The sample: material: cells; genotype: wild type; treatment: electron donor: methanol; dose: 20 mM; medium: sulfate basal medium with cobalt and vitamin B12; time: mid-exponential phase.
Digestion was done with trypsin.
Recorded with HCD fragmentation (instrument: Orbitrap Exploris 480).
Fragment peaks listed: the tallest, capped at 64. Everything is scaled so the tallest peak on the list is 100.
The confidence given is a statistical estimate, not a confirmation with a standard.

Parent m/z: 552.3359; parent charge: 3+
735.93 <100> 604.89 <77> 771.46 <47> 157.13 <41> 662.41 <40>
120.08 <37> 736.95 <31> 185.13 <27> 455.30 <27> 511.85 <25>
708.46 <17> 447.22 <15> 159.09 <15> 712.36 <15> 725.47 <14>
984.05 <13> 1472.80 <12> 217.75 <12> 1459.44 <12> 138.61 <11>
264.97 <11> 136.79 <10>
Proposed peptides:
* LAFDWLALPLALRR, 0.99
Intensity explained: 79%
Cleavages seen: 7 of 13
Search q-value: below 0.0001
Order taken from the database: A7-L8, P9-R14
Identified fragments: 725.47 y6 | 455.30 y8^2 | 511.85 y9^2 | 604.89 y10^2 | 662.41 y11^2 | 735.93 y12^2 | 771.46 y13^2 | 185.13 b2 | 447.22 b4 | 708.46 y6-NH3 | 157.13 a2 | 120.08 F immonium | 159.09 W immonium